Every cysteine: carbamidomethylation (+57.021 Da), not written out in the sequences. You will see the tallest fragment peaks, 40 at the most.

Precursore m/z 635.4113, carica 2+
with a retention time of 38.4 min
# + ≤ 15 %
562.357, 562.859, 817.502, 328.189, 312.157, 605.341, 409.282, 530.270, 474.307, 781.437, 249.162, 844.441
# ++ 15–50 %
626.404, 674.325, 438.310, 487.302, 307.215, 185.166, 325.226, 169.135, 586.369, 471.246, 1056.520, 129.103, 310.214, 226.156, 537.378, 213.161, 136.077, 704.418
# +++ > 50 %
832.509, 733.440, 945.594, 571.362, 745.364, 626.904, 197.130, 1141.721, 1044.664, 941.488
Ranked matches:
1. KPVIVFVPSRK 0.99
Mods: none
Theoretical neutral mass: 1268.7969 Da
Explained intensity: 74%
Backbone bonds with an ion: 8 of 10
Protein match: U5 small nuclear ribonucleoprotein 200 kDa helicase (SNRNP200, O75643)
Precursor neutral mass: 1268.808 Da
Order not shown by the fragments: P8-R10
Ions assigned: y1-H2O = 129.103; internal PV-CO = 169.135; internal VI-CO = 185.166; internal PV = 197.130; internal VI = 213.161; b2 = 226.156; b3-H2O = 307.215; internal PVI = 310.214; b3 = 325.226; internal PVIV = 409.282; b4 = 438.310; y4 = 487.302; b5 = 537.378; b10^2 = 562.357; b10^2 13C = 562.859; y10^2 = 571.362; y5 = 586.369; precursor-H2O^2 = 626.404; precursor-H2O^2 13C = 626.904; y6 = 733.440; y7 = 832.509; y8 = 945.594; y9 = 1044.664; y10 = 1141.721

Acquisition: Sampled organism(s): Homo sapiens. Digestion enzyme: trypsin. Fragmentation technique: HCD.